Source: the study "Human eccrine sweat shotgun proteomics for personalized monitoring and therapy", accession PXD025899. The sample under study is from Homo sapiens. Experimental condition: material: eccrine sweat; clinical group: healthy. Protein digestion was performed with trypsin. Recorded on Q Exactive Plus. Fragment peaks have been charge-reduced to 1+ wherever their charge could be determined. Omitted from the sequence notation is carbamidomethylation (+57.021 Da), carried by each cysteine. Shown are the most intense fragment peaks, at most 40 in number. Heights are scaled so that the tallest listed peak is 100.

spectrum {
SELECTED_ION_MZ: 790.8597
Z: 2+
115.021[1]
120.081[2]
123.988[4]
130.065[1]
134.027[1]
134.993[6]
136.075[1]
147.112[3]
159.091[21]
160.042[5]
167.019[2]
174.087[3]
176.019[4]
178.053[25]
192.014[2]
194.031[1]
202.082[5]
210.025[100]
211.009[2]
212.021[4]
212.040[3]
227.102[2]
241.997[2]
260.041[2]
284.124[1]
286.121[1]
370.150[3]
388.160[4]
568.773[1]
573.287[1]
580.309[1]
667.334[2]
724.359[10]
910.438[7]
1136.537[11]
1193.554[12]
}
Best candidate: NSWGPEWGSNGYVK 99%
Modified residues: none | Explained intensity: 33% | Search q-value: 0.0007 | Protein match: Cathepsin L2 (CTSV, O60911) | Position in protein: 301-314 | Precursor neutral mass: 1579.705 Da
Annotation: 147.112 = y1, 580.309 = y5, 667.334 = y6, 724.359 = y7, 910.438 = y8, 1136.537 = y10, 568.773 = y10++, 1193.554 = y11, 202.082 = b2, 388.160 = b3, 370.150 = b3-H2O, 174.087 = a2, 284.124 = int(GPE), 136.075 = Imm-Y, 159.091 = Imm-W